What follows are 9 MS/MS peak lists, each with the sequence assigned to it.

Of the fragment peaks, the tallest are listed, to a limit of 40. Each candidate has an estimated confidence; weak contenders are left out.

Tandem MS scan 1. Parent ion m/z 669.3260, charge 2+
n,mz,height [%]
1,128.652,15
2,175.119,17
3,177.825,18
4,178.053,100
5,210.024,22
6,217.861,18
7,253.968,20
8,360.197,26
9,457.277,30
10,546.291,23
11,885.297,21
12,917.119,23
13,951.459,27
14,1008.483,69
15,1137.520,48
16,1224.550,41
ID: ISEGGSNFSVGQR
ID confidence: near certain, 99%
Runners-up: -
Mods: none; Molecular formula: C55H88N18O21; Explained intensity: 48%; Protein's organism: Drosophila melanogaster; Precursor neutral mass: 1336.637 Da; Order not fixed by the main ion series: G5-F8, S9-V10, G11-Q12
Fragment ions: [(175.119, "y1"), (360.197, "y3"), (546.291, "y5"), (951.459, "y9"), (1008.483, "y10"), (1137.520, "y11"), (1224.550, "y12")]

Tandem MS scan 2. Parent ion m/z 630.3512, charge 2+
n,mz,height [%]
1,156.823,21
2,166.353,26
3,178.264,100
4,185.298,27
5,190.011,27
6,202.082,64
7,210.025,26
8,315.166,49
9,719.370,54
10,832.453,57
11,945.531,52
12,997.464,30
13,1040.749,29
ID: SNILIATDVASR
ID confidence: very likely, 90%
Runners-up: -
Mods: none; Molecular formula: C53H94N16O19; Explained intensity: 49%; Protein's organism: Drosophila melanogaster; Precursor neutral mass: 1258.688 Da; Order not fixed by the main ion series: S1-N2, A6-R12
Fragment ions: [(202.082, "b2"), (315.166, "b3"), (719.370, "y7"), (832.453, "y8"), (945.531, "y9")]

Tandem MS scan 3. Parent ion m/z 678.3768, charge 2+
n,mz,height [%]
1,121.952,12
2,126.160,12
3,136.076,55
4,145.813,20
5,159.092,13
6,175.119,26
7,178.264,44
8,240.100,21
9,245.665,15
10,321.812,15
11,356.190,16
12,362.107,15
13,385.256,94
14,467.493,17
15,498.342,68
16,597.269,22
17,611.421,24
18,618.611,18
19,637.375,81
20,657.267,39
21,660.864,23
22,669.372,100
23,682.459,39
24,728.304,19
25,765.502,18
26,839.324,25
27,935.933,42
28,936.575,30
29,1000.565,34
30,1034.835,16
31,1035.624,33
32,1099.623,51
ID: QQVGNM[+15.9949]AILPLR
ID confidence: near certain, 99%
Runners-up: -
Mods: oxidation on M6; Molecular formula: C58H102N18O17S; Explained intensity: 55%; Protein's organism: Drosophila melanogaster; Precursor neutral mass: 1354.739 Da; Order not fixed by the main ion series: G4-M6, P10-L11
Fragment ions: [(175.119, "y1"), (240.100, "b2-NH3"), (356.190, "b3"), (385.256, "y3"), (498.342, "y4"), (611.421, "y5"), (657.267, "b6-NH3"), (669.372, "p-H2O²⁺"), (682.459, "y6"), (728.304, "b7-NH3"), (765.502, "y7-CH4SO"), (1000.565, "y9"), (1035.624, "y10-CH4SO"), (1099.623, "y10")]

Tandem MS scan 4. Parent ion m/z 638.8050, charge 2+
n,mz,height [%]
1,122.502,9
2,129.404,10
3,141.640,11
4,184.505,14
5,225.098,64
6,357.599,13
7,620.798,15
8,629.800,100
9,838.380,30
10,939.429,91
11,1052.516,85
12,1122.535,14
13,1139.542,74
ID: HSITSGGSGGGGFR
ID confidence: very likely, 90%
Runners-up: -
Mods: none; Molecular formula: C52H81N19O19; Explained intensity: 84%; Protein's organism: Drosophila melanogaster; Precursor neutral mass: 1275.595 Da; Order not fixed by the main ion series: S5-R14
Fragment ions: [(225.098, "b2"), (629.800, "p-H2O²⁺"), (838.380, "y10"), (939.429, "y11"), (1052.516, "y12"), (1139.542, "y13")]

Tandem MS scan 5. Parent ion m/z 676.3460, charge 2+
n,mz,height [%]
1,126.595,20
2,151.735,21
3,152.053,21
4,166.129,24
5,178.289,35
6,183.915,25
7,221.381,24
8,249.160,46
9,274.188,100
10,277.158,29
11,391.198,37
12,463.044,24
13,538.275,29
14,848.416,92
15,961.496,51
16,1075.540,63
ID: LYNLSKEDDVR
ID confidence: very likely, 90%
Runners-up: -
Mods: none; Molecular formula: C58H94N16O21; Explained intensity: 70%; Precursor neutral mass: 1350.677 Da; Order not fixed by the main ion series: L1-Y2, S5-D9, V10-R11
Fragment ions: [(249.160, "a2"), (274.188, "y2"), (277.158, "b2"), (391.198, "b3"), (538.275, "y9²⁺"), (848.416, "y7"), (961.496, "y8"), (1075.540, "y9")]

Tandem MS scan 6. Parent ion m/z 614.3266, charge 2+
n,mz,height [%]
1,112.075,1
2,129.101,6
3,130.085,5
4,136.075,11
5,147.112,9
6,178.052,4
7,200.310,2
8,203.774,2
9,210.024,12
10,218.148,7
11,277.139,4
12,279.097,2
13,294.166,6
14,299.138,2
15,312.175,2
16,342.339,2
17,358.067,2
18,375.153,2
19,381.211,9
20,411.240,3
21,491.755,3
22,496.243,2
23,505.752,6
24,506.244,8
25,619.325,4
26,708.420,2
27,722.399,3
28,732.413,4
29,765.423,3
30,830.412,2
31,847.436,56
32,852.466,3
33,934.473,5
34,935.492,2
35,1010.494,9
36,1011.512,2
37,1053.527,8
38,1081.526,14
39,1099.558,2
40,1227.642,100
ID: HRPDLIDYAK
ID confidence: near certain, 99%
Runners-up: -
Mods: none; Molecular formula: C55H86N16O16; Explained intensity: 82%; Protein's organism: Drosophila melanogaster; Precursor neutral mass: 1226.639 Da; Order not fixed by the main ion series: H1-R2, P3-D4
Fragment ions: [(129.101, "y1-H2O"), (130.085, "y1-NH3"), (136.075, "imm(Y)"), (147.112, "y1"), (218.148, "y2"), (277.139, "b2-NH3"), (279.097, "internal DY"), (294.166, "b2"), (381.211, "y3"), (496.243, "y4"), (505.752, "b8²⁺"), (506.244, "b4"), (619.325, "b5"), (722.399, "y6"), (732.413, "b6"), (830.412, "b7-NH3"), (847.436, "b7"), (934.473, "y8"), (1010.494, "b8"), (1081.526, "b9"), (1227.642, "p")]

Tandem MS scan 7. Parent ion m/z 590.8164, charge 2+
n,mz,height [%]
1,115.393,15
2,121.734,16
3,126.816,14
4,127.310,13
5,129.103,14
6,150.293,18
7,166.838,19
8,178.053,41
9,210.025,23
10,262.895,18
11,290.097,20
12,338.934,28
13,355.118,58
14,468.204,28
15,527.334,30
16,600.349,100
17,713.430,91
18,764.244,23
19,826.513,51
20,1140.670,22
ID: GC[+57.0215]HLIVATPGR
ID confidence: very likely, 90%
Runners-up: -
Mods: carbamidomethylation on C2; Molecular formula: C50H85N17O14S; Explained intensity: 51%; Precursor neutral mass: 1179.618 Da; Order not fixed by the main ion series: G1-H3, V6-R11
Fragment ions: [(355.118, "b3"), (468.204, "b4"), (600.349, "y6"), (713.430, "y7"), (826.513, "y8")]

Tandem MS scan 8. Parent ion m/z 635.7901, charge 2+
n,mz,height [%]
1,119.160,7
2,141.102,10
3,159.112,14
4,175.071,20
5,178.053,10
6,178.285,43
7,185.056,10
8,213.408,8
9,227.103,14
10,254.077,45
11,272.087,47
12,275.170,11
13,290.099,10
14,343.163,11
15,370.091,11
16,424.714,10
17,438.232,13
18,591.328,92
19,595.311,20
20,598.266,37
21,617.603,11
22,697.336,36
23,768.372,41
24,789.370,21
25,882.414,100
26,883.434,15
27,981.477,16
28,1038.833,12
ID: DSSVNAVC[+57.0215]YGAK
ID confidence: near certain, 99%
Runners-up: -
Mods: carbamidomethylation on C8; Molecular formula: C52H83N15O20S; Explained intensity: 49%; Precursor neutral mass: 1269.566 Da; Order not fixed by the main ion series: D1-S3, G10-K12
Fragment ions: [(175.071, "a2"), (185.056, "b2-H2O"), (272.087, "b3-H2O"), (275.170, "y3"), (290.099, "b3"), (438.232, "y4"), (598.266, "y5"), (697.336, "y6"), (768.372, "y7"), (882.414, "y8"), (981.477, "y9")]

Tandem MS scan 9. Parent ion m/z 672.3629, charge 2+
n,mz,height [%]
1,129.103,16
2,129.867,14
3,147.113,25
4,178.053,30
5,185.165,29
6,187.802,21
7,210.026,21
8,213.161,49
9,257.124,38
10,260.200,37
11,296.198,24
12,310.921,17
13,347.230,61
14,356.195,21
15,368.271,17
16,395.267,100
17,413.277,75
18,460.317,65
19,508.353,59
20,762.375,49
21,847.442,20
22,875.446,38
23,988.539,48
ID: AANVLLSEQGDVK
ID confidence: very likely, 90%
Runners-up: -
Mods: none; Molecular formula: C57H98N16O21; Explained intensity: 36%; Protein's organism: Drosophila melanogaster; Precursor neutral mass: 1342.711 Da; Order not fixed by the main ion series: A1-N3, S7-V12
Fragment ions: [(129.103, "y1-H2O"), (147.113, "y1"), (257.124, "b3"), (356.195, "b4"), (413.277, "internal VLLS"), (762.375, "y7"), (875.446, "y8"), (988.539, "y9")]

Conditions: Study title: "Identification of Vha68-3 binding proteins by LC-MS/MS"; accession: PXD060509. Sample: Drosophila melanogaster. The study identifies proteins that bind Vha68-3 in Drosophila S2 cells. HA-tagged Vha68-3 was expressed and immunoprecipitated with anti-HA beads, and bound proteins were identified by label-free LC-MS/MS and compared with a control immunoprecipitation. HA-tag immunoprecipitation from transfected S2 cells; SDS-PAGE, in-gel trypsin digestion, StageTip desalting; Easy-nLC 1200 C18 nanoLC, Orbitrap Fusion Lumos DDA with HCD; label-free quantification. Peptides were generated by digestion with trypsin. The spectra were recorded on Orbitrap Fusion Lumos. Fragments with a clear isotope pattern were recalculated as singly charged ions.